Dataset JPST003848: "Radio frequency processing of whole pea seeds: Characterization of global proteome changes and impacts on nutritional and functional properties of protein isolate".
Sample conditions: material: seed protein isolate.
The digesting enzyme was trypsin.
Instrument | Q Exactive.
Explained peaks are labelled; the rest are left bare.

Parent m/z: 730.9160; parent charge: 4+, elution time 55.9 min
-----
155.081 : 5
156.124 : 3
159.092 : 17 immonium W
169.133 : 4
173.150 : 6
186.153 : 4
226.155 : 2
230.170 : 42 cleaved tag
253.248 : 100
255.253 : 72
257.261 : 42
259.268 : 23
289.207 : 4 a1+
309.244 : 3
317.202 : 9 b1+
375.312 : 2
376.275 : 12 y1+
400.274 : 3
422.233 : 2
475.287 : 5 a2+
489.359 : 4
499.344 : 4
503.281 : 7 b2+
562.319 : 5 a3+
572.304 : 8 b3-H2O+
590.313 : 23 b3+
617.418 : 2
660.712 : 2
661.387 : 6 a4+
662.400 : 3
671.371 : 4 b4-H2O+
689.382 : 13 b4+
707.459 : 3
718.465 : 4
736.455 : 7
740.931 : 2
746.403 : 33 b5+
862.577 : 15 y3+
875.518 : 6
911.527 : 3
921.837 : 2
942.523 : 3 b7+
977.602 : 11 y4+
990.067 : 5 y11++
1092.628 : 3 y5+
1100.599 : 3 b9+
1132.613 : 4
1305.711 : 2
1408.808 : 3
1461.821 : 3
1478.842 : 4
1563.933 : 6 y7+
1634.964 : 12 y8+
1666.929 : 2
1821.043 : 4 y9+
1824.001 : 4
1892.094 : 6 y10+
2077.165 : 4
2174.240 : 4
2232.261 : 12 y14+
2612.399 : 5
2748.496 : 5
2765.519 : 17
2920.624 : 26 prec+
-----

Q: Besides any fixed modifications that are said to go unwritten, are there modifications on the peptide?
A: Yes. Modification list: a TMT 6/10/11-plex tag on the N-terminus, a TMT 6/10/11-plex tag on K13, a TMT 6/10/11-plex tag on K17 and a TMT 6/10/11-plex tag on K18.

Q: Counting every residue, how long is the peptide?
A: A total of 18 residues.

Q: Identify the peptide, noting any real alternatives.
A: [TMT6plex]-SWSVGPVSAWANK[TMT6plex]DDEK[TMT6plex]K[TMT6plex] [99%]

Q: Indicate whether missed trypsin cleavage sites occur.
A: Count: 2. Location: after K13 and K17.

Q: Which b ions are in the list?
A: b1, b2, b3, b4, b5, b7 and b9.

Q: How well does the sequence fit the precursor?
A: Error +2.8 ppm vs. calculated m/z 730.9139.